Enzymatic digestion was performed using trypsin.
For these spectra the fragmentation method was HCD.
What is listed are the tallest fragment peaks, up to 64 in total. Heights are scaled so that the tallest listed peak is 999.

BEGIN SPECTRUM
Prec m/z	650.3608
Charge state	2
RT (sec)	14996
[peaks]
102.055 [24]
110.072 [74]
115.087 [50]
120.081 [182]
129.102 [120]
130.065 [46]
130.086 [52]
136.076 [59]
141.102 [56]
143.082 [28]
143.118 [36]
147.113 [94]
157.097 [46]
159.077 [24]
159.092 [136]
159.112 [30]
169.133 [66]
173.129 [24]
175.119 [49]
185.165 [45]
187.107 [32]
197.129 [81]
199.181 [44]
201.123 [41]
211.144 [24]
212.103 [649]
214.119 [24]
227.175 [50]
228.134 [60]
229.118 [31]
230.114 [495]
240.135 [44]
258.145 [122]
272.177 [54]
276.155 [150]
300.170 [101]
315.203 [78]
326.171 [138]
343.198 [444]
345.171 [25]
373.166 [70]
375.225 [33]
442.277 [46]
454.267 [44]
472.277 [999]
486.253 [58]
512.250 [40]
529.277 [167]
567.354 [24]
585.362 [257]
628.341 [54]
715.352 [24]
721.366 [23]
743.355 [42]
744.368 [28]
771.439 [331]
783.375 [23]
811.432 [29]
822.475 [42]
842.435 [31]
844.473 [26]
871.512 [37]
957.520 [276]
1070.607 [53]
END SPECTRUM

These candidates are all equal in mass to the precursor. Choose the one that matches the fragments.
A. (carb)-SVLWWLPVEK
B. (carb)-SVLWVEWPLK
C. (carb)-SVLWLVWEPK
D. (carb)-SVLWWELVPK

Choice A ((carb)-SVLWWLPVEK). The number of matched b and y ions is 12 for A, 8 for B, 7 for C and 9 for D.

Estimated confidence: very high
Fragment matches:
Imm-E: 102.055
y1-H2O: 129.102
y1-NH3: 130.086
y1: 147.113
Imm-W: 159.092
internal PV-CO: 169.133
internal PV: 197.129
internal VE-CO: 201.123
internal LP: 211.144
b2-H2O: 212.103
internal VE: 229.118
b2: 230.114
y2-H2O: 258.145
internal LW-CO: 272.177
y2: 276.155
internal LW: 300.170
a3: 315.203
internal PVE: 326.171
b3: 343.198
internal WW-CO: 345.171
internal WW: 373.166
y3: 375.225
y4-H2O: 454.267
y4: 472.277
internal LWW: 486.253
b4: 529.277
y5-H2O: 567.354
y5: 585.362
b5: 715.352
y6: 771.439
y7: 957.520
y8: 1070.607